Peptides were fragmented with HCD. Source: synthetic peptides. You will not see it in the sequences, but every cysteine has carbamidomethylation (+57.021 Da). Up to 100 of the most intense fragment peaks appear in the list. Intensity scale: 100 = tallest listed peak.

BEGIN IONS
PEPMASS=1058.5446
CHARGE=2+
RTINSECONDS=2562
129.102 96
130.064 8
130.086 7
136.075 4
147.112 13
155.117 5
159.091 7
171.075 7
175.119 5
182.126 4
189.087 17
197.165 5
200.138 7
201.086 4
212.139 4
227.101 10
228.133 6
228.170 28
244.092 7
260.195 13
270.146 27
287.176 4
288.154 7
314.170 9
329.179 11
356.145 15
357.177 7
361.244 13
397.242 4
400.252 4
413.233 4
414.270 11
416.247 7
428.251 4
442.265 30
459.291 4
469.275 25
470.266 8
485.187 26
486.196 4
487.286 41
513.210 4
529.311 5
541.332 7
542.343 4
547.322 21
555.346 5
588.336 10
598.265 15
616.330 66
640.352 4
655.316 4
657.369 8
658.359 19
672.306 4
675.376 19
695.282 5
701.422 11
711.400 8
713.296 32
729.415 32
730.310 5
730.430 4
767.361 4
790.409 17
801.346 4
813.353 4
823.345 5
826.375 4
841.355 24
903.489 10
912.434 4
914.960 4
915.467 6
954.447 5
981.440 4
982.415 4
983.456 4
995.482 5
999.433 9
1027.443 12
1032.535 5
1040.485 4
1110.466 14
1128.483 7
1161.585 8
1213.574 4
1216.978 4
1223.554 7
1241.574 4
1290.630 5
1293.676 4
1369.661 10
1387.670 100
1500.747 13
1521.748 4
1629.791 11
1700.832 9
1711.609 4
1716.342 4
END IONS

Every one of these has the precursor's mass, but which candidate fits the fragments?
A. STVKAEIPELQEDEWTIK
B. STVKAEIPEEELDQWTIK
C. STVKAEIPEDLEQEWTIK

B. Compare the matched b and y ions: 17 for A, 22 for B and 17 for C.

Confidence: 0.99
Annotated peaks: y(1)-H2O = 129.102; y(1)-NH3 = 130.086; y(1) = 147.112; immonium W = 159.091; b(2)-H2O = 171.075; b(2) = 189.087; internal KA = 200.138; internal AE = 201.086; internal PE = 227.101; internal VK = 228.170; internal DQ = 244.092; y(2) = 260.195; b(3)-H2O = 270.146; b(3) = 288.154; internal AEI = 314.170; internal KAE = 329.179; internal PEE = 356.145; internal LDQ = 357.177; y(3) = 361.244; internal TVKA = 400.252; b(4) = 416.247; internal VKAE = 428.251; internal KAEI = 442.265; a(5) = 459.291; b(5)-H2O = 469.275; b(5)-NH3 = 470.266; internal PEEE = 485.187; b(5) = 487.286; y(4)-H2O = 529.311; y(4) = 547.322; a(6) = 588.336; internal PEEEL = 598.265; b(6) = 616.330; y(5)-H2O = 657.369; y(5)-NH3 = 658.359; y(5) = 675.376; b(7)-H2O = 711.400; internal PEEELD = 713.296; b(7) = 729.415; y(6) = 790.409; y(7) = 903.489; y(15) 2+ = 914.960; y(15) 2+ iso1 = 915.467; y(8) = 1032.535; y(9) = 1161.585; b(11) = 1213.574; y(10) = 1290.630; y(11)-H2O = 1369.661; y(11) = 1387.670; y(12) = 1500.747; y(13) = 1629.791; y(14) = 1700.832